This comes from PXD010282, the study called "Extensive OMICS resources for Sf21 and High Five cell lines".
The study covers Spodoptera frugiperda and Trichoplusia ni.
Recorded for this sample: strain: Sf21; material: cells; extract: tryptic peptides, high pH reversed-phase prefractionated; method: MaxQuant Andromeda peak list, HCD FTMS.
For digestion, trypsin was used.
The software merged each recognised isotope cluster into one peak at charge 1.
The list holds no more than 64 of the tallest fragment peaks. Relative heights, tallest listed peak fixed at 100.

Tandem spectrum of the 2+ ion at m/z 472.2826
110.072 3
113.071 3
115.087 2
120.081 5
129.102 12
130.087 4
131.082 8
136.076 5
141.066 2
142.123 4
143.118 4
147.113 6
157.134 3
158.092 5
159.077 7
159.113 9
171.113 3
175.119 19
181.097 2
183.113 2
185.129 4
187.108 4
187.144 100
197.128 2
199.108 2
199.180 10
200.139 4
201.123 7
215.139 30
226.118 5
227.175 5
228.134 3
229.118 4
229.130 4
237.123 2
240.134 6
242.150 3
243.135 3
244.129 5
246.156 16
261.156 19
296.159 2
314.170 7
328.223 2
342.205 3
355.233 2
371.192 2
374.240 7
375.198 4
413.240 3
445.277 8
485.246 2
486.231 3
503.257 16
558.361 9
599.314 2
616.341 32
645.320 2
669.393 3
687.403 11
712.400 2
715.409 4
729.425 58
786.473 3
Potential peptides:
1. TIILQEAR (prob. 0.99)
Mods: none | Theoretical neutral mass: 942.5498 Da | Cleavages seen: 6 of 7
Fragment ions: 158.092 y1-NH3, 175.119 y1, 187.144 a2, 197.128 b2-H2O, 199.180 internal-II-CO, 215.139 b2, 227.175 internal-II, 229.130 y2-NH3, 242.150 internal-LQ, 246.156 y2, 328.223 b3, 355.233 internal-ILQ, 371.192 internal-LQE, 375.198 y3, 485.246 y4-H2O, 486.231 y4-NH3, 503.257 y4, 599.314 y5-NH3, 616.341 y5, 712.400 y6-NH3, 729.425 y6